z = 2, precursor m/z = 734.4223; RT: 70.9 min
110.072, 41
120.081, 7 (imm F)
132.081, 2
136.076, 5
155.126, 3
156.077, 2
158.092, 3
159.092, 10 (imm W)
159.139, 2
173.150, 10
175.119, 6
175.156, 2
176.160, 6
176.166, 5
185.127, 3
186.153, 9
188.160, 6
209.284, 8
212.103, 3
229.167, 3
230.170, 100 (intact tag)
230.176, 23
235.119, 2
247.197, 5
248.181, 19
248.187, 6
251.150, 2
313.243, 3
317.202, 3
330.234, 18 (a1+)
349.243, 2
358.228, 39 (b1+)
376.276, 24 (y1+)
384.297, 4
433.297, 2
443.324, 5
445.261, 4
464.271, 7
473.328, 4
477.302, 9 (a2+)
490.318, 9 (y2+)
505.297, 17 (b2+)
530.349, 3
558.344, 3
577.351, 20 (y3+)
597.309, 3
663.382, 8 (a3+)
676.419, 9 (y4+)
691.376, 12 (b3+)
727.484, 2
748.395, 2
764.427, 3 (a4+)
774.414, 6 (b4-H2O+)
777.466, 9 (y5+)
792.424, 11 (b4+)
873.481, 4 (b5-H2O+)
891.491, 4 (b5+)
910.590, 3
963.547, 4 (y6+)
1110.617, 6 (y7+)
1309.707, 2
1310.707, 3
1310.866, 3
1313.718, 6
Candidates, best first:
1. [+229.1629]-QFWTVSNK[+229.1629], probability 0.99
Modifications: a TMT 6/10/11-plex tag on the N-terminus and a TMT 6/10/11-plex tag on K8
Chemical formula: C63[13C]8H108N14[15N]2O17
Theoretical neutral mass: 1466.8287 Da
Share of listed intensity explained: 58%
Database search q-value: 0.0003
Protein match: Integrator complex subunit 8 (INTS8, Q75QN2)
Species: Homo sapiens
Order not fixed by the main ion series: none

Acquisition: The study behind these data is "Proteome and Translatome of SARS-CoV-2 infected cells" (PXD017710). Species: Homo sapiens. Sample details: run type: fraction series; material: cells; fraction: 8. Digest: trypsin. Spectra were acquired by HCD fragmentation; the instrument was Q Exactive HF.